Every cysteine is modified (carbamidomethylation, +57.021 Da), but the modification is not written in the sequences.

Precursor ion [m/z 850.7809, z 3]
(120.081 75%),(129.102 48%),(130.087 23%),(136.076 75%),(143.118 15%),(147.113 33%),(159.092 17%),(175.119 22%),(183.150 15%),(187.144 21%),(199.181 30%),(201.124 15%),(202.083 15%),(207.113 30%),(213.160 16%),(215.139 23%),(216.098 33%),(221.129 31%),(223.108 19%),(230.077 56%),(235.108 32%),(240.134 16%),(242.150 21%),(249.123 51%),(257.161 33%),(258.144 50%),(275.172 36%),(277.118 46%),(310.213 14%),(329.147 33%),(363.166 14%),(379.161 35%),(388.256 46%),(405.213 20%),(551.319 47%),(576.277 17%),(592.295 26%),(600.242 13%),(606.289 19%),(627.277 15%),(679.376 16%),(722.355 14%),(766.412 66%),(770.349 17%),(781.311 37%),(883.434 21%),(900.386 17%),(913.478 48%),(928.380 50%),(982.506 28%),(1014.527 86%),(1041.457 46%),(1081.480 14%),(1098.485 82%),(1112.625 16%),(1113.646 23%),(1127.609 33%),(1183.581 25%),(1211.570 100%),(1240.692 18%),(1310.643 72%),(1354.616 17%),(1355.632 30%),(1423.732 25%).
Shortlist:
  NDVGEEHFIGLVLITFSQYLQK (confidence 0.99)
Modifications: none
Error: +1.7 ppm
Matched intensity: 78%
Backbone bonds with an ion: 17 of 21
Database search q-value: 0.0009
Measured neutral mass: 2549.321 Da
Termini: one end was not made by the enzyme
Residues whose order the peaks leave open: N1-D2, G4-H7
What each peak is: 147.113 is y1 | 275.172 is y2 | 388.256 is y3 | 551.319 is y4 | 679.376 is y5 | 766.412 is y6 | 913.478 is y7 | 1014.527 is y8 | 1127.609 is y9 | 1240.692 is y10 | 230.077 is b2 | 329.147 is b3 | 781.311 is b7 | 928.380 is b8 | 1041.457 is b9 | 1098.485 is b10 | 1211.570 is b11 | 606.289 is b11^2+ | 1310.643 is b12 | 1423.732 is b13 | 129.102 is y1-H2O | 130.087 is y1-NH3 | 257.161 is y2-H2O | 258.144 is y2-NH3 | 202.083 is a2 | 900.386 is a8 | 1183.581 is a11 | 187.144 is internal-IT-CO | 207.113 is internal-FS-CO | 213.160 is internal-LV | 215.139 is internal-IT | 216.098 is internal-SQ | 221.129 is internal-TF-CO | 235.108 is internal-FS | 242.150 is internal-LQ | 249.123 is internal-TF | 363.166 is internal-FSQ | 379.161 is internal-SQY | 405.213 is internal-QYL | 120.081 is imm F | 136.076 is imm Y

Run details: enzyme=trypsin. Spectra from Q Exactive.